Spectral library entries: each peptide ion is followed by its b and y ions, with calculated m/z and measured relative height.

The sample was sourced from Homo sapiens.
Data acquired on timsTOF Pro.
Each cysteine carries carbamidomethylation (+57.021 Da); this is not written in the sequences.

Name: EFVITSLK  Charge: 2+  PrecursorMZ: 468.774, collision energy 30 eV
347.229,37 y3
448.277,71 y4
561.361,41 y5
660.429,100 y6
807.497,39 y7

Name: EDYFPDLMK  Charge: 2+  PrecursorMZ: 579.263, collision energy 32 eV
391.237,31 y3
408.140,37 b3
506.264,100 y4
603.317,94 y5
750.385,92 y6
913.449,31 y7
1028.476,44 y8

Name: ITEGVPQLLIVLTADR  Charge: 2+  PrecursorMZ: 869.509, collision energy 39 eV
344.182,37 b3
361.183,64 y3
401.203,90 b4
462.231,52 y4
500.271,92 b5
575.315,92 y5
597.324,33 b6
674.383,56 y6
725.383,38 b7
787.467,87 y7
838.467,24 b8
900.551,100 y8
951.551,36 b9
1013.635,52 y9
1064.635,18 b10
1141.694,36 y10
1238.747,71 y11
1337.815,35 y12
1394.837,21 y13
1523.879,18 y14

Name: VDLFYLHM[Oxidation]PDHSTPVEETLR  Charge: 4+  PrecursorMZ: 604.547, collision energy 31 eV
215.103,100 b2
288.203,33 y2
389.251,33 y3
518.293,26 y4
584.801,24 y10 2+
647.336,42 y5
746.404,40 y6
843.457,40 y7
944.505,33 y8
970.962,70 y16 2+
1031.537,21 y9

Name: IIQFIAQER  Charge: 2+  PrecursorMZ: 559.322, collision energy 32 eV
355.234,66 b3
432.220,52 y3
502.302,67 b4
503.257,78 y4
616.341,46 y5
763.410,91 y6
891.468,100 y7

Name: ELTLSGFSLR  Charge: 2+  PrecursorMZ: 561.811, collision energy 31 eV
375.235,49 y3
522.303,36 y4
579.325,100 y5
601.319,44 b6
666.357,47 y6
779.441,36 y7
880.489,56 y8